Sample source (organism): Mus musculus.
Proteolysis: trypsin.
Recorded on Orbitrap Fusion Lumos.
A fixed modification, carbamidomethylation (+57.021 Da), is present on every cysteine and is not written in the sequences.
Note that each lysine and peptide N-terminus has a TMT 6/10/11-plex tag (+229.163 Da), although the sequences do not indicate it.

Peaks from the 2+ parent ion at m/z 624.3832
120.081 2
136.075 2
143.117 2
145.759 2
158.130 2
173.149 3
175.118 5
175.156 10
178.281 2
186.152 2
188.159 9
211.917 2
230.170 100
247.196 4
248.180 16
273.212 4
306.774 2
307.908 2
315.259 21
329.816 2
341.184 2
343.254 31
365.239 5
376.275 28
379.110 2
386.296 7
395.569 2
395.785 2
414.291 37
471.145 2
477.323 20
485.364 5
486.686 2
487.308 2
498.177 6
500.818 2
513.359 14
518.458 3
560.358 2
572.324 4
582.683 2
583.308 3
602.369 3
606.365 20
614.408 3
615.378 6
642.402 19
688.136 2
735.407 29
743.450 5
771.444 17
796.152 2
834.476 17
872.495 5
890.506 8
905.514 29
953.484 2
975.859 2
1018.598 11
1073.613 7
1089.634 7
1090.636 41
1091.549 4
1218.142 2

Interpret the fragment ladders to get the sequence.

The uncharged mass of the precursor at m/z 624.3832 (2+) is 1246.752 Da.

y ions read from the C-terminal end; the starting point is water plus a proton (19.018):
y1 376.275: +357.257 = K(+229.16)
y2 477.323: +101.048 = T
y3 606.365: +129.042 = E
y4 735.407: +129.042 = E
y5 834.476: +99.069 = V
y6 905.514: +71.038 = A
From the last y ion to the whole peptide (MH+): 342.25 = L/I with the terminal +229.16

b series, N-terminal residue first, counted from a proton (1.007):
b1 343.254: +342.247 = L/I with the terminal +229.16
b2 414.291: +71.037 = A
b3 513.359: +99.068 = V
b4 642.402: +129.043 = E
b5 771.444: +129.042 = E
b6 872.495: +101.051 = T
Delta mass, final b ion to full peptide (MH+ minus water): 357.25 = K(+229.16)

Record: peptide LAVEETK, matched; mass 1246.754 Da, calculated. The masses do not tell L from I, so that choice is not read from the ladders.

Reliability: 99%
Identified fragments:
- 230.170: intact tag
- 315.259: a1
- 343.254: b1
- 376.275: y1
- 386.296: a2
- 414.291: b2
- 477.323: y2
- 485.364: a3
- 513.359: b3
- 606.365: y3
- 614.408: a4
- 615.378: parent-H2O++
- 642.402: b4
- 735.407: y4
- 743.450: a5
- 771.444: b5
- 834.476: y5
- 872.495: b6
- 905.514: y6